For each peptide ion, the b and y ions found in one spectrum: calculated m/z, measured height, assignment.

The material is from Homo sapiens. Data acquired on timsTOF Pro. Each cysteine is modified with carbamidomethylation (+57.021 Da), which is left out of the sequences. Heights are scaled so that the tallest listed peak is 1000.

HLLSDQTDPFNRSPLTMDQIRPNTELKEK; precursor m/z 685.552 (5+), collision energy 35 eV
251.150(627) (b2)
276.155(472) (y2)
347.680(833) (b6^2)
364.234(571) (b3)
398.203(578) (b7^2)
404.250(652) (y3)
451.266(149) (b4)
517.334(391) (y4)
566.293(522) (b5)
614.356(354) (y10^2)
646.377(472) (y5)
678.386(764) (y11^2)
694.352(677) (b6)
712.849(534) (b12^2)
795.400(143) (b7)
801.419(1000) (y13^2)
851.943(516) (y14^2)
861.434(137) (b15^2)
861.468(416) (y7)
910.427(546) (b8)
977.478(466) (b17^2)
1000.528(466) (y17^2)
1355.764(56) (y11)
1510.748(56) (b26^2)
1511.724(56) (b13)

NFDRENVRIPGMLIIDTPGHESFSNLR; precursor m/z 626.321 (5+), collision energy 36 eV
402.246(327) (y3)
489.278(315) (y4)
495.244(854) (y8^2)
516.255(469) (b8^2)
533.247(75) (b4)
572.281(1000) (y10^2)
572.797(378) (b9^2)
621.323(280) (b10^2)
622.805(307) (y11^2)
636.346(205) (y5)
649.834(500) (b11^2)
680.318(331) (y12^2)
715.354(653) (b12^2)
723.378(792) (y6)
736.860(346) (y13^2)
771.896(346) (b13^2)
852.421(311) (y7)
989.480(217) (y8)
1046.501(291) (y9)
1143.554(150) (y10)
1144.586(106) (b9)

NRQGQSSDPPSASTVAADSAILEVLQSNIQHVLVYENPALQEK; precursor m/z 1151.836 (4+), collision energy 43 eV
685.388(717) (y6)
799.431(608) (y7)
834.441(892) (y14^2)
948.005(733) (y16^2)
991.521(1000) (y17^2)
1112.092(333) (y19^2)
1161.626(492) (y20^2)
1190.605(808) (y10)
1282.690(650) (y22^2)
1475.780(683) (y26^2)
1546.817(650) (y28^2)

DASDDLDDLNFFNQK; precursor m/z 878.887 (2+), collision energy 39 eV
274.103(170) (b3)
389.130(238) (b4)
389.214(529) (y3)
504.157(583) (b5)
536.283(1000) (y4)
617.241(318) (b6)
683.351(856) (y5)
732.268(211) (b7)
797.394(368) (y6)
847.295(242) (b8)
910.478(444) (y7)
960.379(341) (b9)
1025.505(170) (y8)
1074.422(323) (b10)
1140.532(301) (y9)
1221.491(224) (b11)
1253.616(556) (y10)
1368.643(296) (y11)

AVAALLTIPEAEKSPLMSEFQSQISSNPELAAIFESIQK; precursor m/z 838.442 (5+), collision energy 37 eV
432.745(954) (y7^2)
539.355(546) (b6)
604.330(871) (y5)
640.403(352) (b7)
673.372(889) (y12^2)
751.398(704) (y6)
753.487(426) (b8)
802.967(861) (b16^2)
864.483(111) (y7)
935.520(954) (y8)
1006.557(556) (y9)
1119.641(491) (y10)
1157.604(1000) (b22^2)
1183.597(528) (y21^2)

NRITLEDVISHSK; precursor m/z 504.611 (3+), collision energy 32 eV
371.204(632) (y3)
384.235(604) (b3)
458.236(557) (y4)
485.283(1000) (b4)
571.314(679) (b10^2)
571.320(943) (y5)
598.367(481) (b5)
670.388(877) (y6)
727.410(255) (b6)
785.415(340) (y7)
842.437(670) (b7)
941.505(717) (b8)

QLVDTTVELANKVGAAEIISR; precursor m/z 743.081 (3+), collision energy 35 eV
341.218(1000) (b3)
456.245(598) (b4)
488.319(279) (y4)
522.314(410) (y10^2)
557.293(328) (b5)
614.854(410) (y12^2)
617.362(500) (y5)
658.341(410) (b6)
671.396(836) (y13^2)
688.399(631) (y6)
706.393(844) (b13^2)
735.917(902) (y14^2)
757.409(517) (b7)
759.436(565) (y7)
785.452(582) (y15^2)
816.457(762) (y8)
835.975(729) (y16^2)
886.499(902) (y17^2)
915.526(705) (y9)
944.013(877) (y18^2)
993.547(492) (y19^2)
1043.621(623) (y10)
1070.573(598) (b10)
1228.701(688) (y12)
1341.785(606) (y13)

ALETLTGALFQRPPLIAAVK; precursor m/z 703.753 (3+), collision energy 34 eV
246.181(947) (y2)
314.171(549) (b3)
388.255(796) (y4)
415.219(965) (b4)
528.303(460) (b5)
620.382(956) (y11^2)
629.350(672) (b6)
676.924(708) (y12^2)
740.954(487) (y14^2)
757.409(221) (b8)
791.477(575) (y15^2)
808.529(1000) (y8)
848.019(956) (y16^2)
898.543(885) (y17^2)
963.065(699) (y18^2)
1092.689(540) (y10)
1239.757(611) (y11)

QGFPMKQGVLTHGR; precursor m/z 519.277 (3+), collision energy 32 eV
369.199(611) (y3)
470.247(771) (y4)
487.250(319) (b9^2)
498.291(819) (y9^2)
561.249(667) (b5)
563.811(639) (y10^2)
583.331(632) (y5)
612.338(1000) (y11^2)
682.399(312) (y6)
689.344(451) (b6)
739.421(951) (y7)
817.403(479) (b7)
867.480(271) (y8)
874.424(312) (b8)
995.574(396) (y9)
1126.615(333) (y10)

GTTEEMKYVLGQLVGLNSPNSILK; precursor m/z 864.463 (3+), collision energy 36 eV
520.242(677) (b9^2)
669.324(946) (b12^2)
671.409(785) (y6)
758.441(634) (y7)
775.400(1000) (b14^2)
872.484(290) (y8)
985.568(419) (y9)
1039.476(699) (b9)
1042.589(495) (y10)
1141.658(495) (y11)
1450.725(280) (b13)

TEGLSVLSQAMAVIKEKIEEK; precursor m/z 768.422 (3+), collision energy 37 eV
276.155(441) (y2)
288.119(790) (b3)
401.203(587) (b4)
405.198(147) (y3)
587.304(503) (b6)
593.856(776) (y10^2)
646.377(378) (y5)
694.895(895) (y12^2)
758.924(623) (y13^2)
775.420(650) (y6)
802.440(699) (y14^2)
858.982(322) (y15^2)
903.515(434) (y7)
908.516(1000) (y16^2)
952.032(587) (y17^2)
1008.574(629) (y18^2)
1037.085(629) (y19^2)
1115.667(392) (y9)
1186.704(692) (y10)
1317.745(364) (y11)
1388.782(552) (y12)

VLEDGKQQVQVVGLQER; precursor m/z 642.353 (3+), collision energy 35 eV
449.735(379) (b8^2)
602.326(538) (y5)
642.357(172) (y11^2)
701.394(559) (y6)
734.915(655) (y13^2)
770.404(800) (b7)
792.429(455) (y14^2)
800.462(290) (y7)
856.950(1000) (y15^2)
898.463(62) (b8)
928.521(145) (y8)
1155.648(400) (y10)

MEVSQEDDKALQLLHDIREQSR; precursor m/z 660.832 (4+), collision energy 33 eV
261.090(1000) (b2)
394.722(842) (y6^2)
520.765(993) (y8^2)
577.307(609) (y9^2)
697.879(692) (y11^2)
754.421(752) (y12^2)
789.939(609) (y13^2)
869.427(241) (b15^2)
926.941(714) (b16^2)
1033.535(744) (y17^2)
1141.080(790) (y19^2)